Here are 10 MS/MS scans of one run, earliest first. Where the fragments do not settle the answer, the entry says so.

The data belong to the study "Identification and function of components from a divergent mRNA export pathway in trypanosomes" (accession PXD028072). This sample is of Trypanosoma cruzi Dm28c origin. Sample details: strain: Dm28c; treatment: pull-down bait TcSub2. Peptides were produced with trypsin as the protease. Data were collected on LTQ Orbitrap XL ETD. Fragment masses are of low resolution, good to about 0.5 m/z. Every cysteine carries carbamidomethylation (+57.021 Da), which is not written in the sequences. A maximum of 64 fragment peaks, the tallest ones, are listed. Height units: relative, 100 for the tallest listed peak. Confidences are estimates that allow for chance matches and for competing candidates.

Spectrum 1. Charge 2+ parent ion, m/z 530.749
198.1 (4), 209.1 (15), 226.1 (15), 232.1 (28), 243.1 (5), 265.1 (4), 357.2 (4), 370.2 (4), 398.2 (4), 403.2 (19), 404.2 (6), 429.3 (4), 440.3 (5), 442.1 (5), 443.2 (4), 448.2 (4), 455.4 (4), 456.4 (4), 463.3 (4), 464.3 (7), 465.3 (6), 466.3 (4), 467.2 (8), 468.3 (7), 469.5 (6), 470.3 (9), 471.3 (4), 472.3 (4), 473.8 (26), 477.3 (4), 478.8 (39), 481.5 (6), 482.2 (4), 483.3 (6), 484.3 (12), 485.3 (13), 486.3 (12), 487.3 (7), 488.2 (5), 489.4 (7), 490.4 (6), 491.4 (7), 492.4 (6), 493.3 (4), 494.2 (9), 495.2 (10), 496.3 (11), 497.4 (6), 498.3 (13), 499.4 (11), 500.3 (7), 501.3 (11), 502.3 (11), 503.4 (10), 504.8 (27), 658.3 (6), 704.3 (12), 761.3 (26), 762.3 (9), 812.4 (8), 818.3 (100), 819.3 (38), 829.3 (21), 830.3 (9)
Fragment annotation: 226.1 b2-NH3, 232.1 y2, 243.1 b2, 357.2 b4, 403.2 y4, 404.2 y4 isotope, 473.8 y9 2+, 658.3 b6, 704.3 y6, 761.3 y7, 762.3 y7 isotope, 812.4 b8-NH3, 818.3 y8, 819.3 y8 isotope, 829.3 b8, 830.3 b8 isotope
Top hit: NKGGWN(+0.98)GNGR
Conf.: low
Close rivals: NKGGWNGN(+0.98)GR, low
The doubt is over which residue is modified.

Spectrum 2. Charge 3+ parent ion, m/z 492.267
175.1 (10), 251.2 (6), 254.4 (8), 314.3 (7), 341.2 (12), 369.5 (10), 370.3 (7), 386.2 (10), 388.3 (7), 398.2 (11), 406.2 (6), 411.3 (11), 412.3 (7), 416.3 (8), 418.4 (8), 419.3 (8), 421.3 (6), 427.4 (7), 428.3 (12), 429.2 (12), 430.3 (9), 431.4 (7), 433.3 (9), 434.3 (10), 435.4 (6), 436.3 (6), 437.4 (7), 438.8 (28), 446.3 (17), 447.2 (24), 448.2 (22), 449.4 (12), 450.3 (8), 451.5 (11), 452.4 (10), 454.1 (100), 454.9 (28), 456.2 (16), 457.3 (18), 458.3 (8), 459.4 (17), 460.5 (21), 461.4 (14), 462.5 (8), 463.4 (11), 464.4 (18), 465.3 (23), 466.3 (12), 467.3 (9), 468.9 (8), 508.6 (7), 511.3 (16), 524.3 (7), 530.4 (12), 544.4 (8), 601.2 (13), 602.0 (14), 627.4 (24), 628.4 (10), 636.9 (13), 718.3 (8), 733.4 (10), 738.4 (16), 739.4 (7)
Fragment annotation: 175.1 y1, 314.3 y6 2+, 388.3 y3, 411.3 b3-NH3, 427.4 y8 2+, 428.3 b3, 454.1 y12 3+, 459.4 y4, 524.3 y10 2+, 530.4 y5, 544.4 b10 2+, 627.4 y6, 628.4 y6 isotope
Top hit: DRRPPPT(+27.99)PAANVR
Conf.: high
Close rivals: none in contention

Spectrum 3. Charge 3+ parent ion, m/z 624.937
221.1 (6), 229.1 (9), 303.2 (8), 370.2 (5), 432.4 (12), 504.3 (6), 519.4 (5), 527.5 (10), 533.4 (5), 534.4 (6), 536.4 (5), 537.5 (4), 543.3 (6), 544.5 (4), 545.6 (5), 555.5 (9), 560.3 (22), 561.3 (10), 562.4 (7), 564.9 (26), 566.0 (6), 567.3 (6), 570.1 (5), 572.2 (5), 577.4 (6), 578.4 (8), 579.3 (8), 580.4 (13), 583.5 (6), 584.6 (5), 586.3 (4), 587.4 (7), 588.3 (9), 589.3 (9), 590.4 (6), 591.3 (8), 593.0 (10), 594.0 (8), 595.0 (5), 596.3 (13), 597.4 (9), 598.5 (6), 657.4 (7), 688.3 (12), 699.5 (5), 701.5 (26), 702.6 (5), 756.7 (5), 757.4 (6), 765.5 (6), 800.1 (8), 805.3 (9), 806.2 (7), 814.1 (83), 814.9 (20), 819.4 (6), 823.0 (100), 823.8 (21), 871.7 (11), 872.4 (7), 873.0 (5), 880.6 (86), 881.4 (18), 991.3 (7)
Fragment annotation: 229.1 b2, 303.2 y2, 432.4 y3, 560.3 y4, 561.3 y4 isotope, 564.9 y9 2+, 657.4 b11 2+, 688.3 y5, 701.5 y11 2+, 765.5 y12 2+, 814.1 y13-H2O 2+, 819.4 y6, 823.0 y13 2+, 880.6 y14 2+, 991.3 y8
Top hit: LDS(+27.99)QCLHGDMQQEQR
Conf.: high
Close rivals: none in contention

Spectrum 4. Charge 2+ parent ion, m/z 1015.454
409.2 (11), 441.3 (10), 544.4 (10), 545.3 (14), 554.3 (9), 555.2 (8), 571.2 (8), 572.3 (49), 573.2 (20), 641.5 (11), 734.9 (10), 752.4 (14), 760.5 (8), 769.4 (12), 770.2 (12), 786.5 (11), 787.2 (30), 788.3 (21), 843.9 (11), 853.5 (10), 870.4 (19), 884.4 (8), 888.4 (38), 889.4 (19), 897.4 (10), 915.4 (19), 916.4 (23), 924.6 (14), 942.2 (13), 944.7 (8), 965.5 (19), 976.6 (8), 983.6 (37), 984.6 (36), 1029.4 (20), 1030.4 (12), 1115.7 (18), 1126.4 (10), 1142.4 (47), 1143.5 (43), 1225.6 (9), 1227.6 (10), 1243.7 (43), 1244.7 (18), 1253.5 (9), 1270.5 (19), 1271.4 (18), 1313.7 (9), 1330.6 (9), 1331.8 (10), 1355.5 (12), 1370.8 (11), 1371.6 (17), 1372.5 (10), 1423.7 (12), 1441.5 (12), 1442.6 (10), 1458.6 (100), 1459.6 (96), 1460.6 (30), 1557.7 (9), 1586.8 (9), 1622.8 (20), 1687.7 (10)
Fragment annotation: 544.4 a5, 554.3 b5-H2O, 571.2 y4, 572.3 b5, 573.2 b5 isotope, 760.5 b7, 769.4 y6-H2O, 787.2 y6, 870.4 b8-H2O, 888.4 b8, 889.4 b8 isotope, 897.4 y7-H2O, 915.4 y7, 983.6 b9-H2O, 1029.4 y8, 1030.4 y8 isotope, 1115.7 b10, 1142.4 y9, 1143.5 y9 isotope, 1225.6 b11-H2O, 1243.7 b11, 1244.7 b11 isotope, 1253.5 y10-NH3, 1270.5 y10, 1271.4 y10 isotope, 1313.7 b12-NH3, 1330.6 b12, 1371.6 y11, 1372.5 y11 isotope, 1458.6 y12, 1622.8 b14
Top hit: ELTDISTQLNQSQ(+0.98)YM(+15.99)NQ
Conf.: high
Close rivals: none in contention

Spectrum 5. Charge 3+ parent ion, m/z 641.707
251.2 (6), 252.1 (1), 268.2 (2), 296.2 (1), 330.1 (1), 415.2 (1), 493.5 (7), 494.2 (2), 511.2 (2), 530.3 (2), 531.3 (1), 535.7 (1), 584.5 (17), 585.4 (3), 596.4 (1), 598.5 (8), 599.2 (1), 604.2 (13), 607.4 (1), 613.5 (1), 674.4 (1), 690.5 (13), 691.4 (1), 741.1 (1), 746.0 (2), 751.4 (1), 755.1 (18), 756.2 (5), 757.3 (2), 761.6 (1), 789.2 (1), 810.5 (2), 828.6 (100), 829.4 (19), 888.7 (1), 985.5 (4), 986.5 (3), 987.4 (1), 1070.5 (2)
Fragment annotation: 251.2 b2-NH3, 511.2 b9 2+, 530.3 y4, 584.5 y10 2+, 690.5 y12 2+, 746.0 y13-H2O 2+, 755.1 y13 2+, 828.6 y14 2+
Top hit: (+26.02)-IKFEVLPAPTRDEILR
Conf.: high
Close rivals: none in contention

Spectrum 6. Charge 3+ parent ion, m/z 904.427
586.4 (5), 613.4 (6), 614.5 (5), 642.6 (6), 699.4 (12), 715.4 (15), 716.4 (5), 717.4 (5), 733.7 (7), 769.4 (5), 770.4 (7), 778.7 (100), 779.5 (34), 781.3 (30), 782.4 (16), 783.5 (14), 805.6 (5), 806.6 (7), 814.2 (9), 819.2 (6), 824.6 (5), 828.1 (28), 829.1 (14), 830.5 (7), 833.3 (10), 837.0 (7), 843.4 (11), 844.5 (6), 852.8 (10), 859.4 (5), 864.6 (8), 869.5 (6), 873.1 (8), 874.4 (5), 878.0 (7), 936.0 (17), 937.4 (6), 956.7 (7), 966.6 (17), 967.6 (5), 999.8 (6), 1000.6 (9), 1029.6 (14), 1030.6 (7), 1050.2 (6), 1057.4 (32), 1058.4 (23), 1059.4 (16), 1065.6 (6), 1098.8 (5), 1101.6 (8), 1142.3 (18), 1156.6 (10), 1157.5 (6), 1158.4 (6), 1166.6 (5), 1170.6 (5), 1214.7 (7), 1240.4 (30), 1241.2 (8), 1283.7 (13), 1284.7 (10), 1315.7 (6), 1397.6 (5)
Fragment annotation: 613.4 y5, 778.7 b14 2+, 781.3 y7, 782.4 y7 isotope, 828.1 b15 2+, 937.4 b8-NH3, 1050.2 b19 2+, 1057.4 y9, 1058.4 y9 isotope, 1156.6 y10, 1170.6 b10, 1283.7 b11, 1284.7 b11 isotope
Top hit: (+26.02)-AYHEQLSVSEISNAVFEPASM(+15.99)MTK
Conf.: very low
Close rivals: (+26.02)-AYHEQLSVSEISNAVFEPASMM(+15.99)TK, very low
The doubt is over which residue is modified.

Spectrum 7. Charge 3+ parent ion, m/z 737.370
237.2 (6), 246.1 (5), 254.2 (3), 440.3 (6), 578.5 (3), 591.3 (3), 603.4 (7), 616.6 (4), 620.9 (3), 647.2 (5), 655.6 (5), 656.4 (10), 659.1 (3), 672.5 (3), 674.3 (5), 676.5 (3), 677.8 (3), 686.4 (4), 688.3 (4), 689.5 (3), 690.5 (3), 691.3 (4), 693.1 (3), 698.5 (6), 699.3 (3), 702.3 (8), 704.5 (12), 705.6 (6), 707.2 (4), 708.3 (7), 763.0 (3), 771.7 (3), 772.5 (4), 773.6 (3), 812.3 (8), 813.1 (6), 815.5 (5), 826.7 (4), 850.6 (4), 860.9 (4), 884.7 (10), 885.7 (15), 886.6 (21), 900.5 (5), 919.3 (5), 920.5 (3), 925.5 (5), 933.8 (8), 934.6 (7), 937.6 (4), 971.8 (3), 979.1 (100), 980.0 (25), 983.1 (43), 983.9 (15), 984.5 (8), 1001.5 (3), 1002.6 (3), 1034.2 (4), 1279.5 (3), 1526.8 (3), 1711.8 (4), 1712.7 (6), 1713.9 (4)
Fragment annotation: 237.2 b2-NH3, 246.1 y2, 254.2 b2, 440.3 b3, 603.4 y5, 686.4 b5, 704.5 y11-H2O 2+, 763.0 y12 2+, 812.3 y13 2+, 860.9 b13 2+, 885.7 y14 2+, 900.5 b7, 919.3 y7, 925.5 b14 2+, 979.1 y15 2+, 983.1 b15 2+
Top hit: (+26.02)-VKWFVVDEFDRCLEDVK
Conf.: high
Close rivals: none in contention

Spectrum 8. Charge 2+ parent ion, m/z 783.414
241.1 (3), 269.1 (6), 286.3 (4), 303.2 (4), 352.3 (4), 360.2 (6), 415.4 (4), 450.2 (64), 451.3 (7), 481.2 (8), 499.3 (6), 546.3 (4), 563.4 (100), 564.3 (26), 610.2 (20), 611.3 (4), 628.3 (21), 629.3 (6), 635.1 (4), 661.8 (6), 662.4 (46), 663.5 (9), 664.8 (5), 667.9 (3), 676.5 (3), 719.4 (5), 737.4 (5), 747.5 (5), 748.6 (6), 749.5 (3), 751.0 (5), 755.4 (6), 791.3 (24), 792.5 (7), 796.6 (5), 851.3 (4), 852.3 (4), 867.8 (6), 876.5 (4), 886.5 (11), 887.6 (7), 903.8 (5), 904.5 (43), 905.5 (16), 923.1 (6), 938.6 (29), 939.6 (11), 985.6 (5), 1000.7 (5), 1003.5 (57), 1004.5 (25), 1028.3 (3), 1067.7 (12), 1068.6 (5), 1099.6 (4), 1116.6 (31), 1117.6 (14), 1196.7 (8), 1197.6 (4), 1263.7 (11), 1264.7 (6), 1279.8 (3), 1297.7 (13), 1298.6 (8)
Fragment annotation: 241.1 a2, 269.1 b2, 303.2 y2, 352.3 b3-H2O, 450.2 y3, 451.3 y3 isotope, 481.2 b4-H2O, 499.3 b4, 546.3 y4-NH3, 563.4 y4, 564.3 y4 isotope, 610.2 b5-H2O, 611.3 b5-H2O isotope, 628.3 b5, 629.3 b5 isotope, 662.4 y5, 663.5 y5 isotope, 791.3 b6, 792.5 b6 isotope, 886.5 b7-H2O, 887.6 b7-H2O isotope, 904.5 b7, 905.5 b7 isotope, 938.6 y7, 939.6 y7 isotope, 985.6 b8-H2O, 1003.5 b8, 1004.5 b8 isotope, 1067.7 y8, 1068.6 y8 isotope, 1116.6 b9, 1117.6 b9 isotope, 1196.7 y9, 1197.6 y9 isotope, 1263.7 b10, 1264.7 b10 isotope, 1279.8 y10-H2O, 1297.7 y10, 1298.6 y10 isotope
Top hit: (+26.02)-ELTEEYLVLFQR
Conf.: high
Close rivals: none in contention

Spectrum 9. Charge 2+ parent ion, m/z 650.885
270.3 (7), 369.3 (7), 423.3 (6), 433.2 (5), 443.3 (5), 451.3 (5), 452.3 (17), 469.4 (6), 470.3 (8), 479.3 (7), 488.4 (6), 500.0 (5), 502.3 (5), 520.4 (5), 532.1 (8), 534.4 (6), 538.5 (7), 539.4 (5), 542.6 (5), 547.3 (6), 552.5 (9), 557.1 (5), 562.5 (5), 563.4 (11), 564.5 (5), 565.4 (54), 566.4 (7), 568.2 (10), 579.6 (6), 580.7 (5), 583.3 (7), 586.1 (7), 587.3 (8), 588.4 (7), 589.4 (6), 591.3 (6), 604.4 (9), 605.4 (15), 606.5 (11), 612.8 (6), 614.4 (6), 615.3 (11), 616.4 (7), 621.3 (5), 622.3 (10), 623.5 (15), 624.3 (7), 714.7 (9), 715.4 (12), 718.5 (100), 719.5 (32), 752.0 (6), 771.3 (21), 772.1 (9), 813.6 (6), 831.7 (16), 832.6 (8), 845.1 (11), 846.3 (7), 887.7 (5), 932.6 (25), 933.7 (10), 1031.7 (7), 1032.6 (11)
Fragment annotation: 270.3 b2, 452.3 b4-H2O, 470.3 b4, 534.4 y4, 565.4 b5-H2O, 583.3 b5, 604.4 y5-NH3, 621.3 y5, 718.5 y6, 719.5 y6 isotope, 813.6 y7-H2O, 831.7 y7, 832.6 y7 isotope, 932.6 y8, 933.7 y8 isotope, 1031.7 y9
Top hit: (+27.99)-QIVTIPSFIVR
Conf.: high
Close rivals: none in contention

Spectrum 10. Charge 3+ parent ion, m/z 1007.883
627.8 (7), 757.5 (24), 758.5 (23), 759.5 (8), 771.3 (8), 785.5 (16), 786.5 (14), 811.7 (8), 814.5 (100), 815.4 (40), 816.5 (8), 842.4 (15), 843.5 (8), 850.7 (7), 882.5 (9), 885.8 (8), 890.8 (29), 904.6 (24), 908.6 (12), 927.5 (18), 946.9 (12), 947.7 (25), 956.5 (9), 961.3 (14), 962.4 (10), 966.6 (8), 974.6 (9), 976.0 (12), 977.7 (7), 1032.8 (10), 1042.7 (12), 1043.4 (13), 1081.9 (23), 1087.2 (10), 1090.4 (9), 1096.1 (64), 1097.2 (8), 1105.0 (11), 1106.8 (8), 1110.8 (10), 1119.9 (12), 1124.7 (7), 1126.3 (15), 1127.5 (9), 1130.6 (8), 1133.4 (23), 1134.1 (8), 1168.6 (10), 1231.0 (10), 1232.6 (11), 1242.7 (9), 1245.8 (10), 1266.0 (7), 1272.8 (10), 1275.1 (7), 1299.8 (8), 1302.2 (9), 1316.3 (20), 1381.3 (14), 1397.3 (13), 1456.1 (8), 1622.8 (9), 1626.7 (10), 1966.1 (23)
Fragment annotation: 627.8 b12 2+, 757.5 y7, 785.5 b8-H2O, 814.5 y8, 815.4 y8 isotope, 882.5 b9-H2O, 890.8 b18 2+, 927.5 y9, 946.9 b19 2+, 1042.7 y10, 1096.1 b22-H2O 2+, 1105.0 b22 2+, 1133.4 b23 2+, 1242.7 y12, 1275.1 b26 2+, 1299.8 y13
Top hit: ILSGSEDTPQLLVAAVQGLSS(+27.99)LGPVSVLDK
Conf.: very low
Close rivals: (+27.99)-ILSGSEDTPQLLVAAVQGLSSLGPVSVLDK, very low
The doubt is over which residue is modified.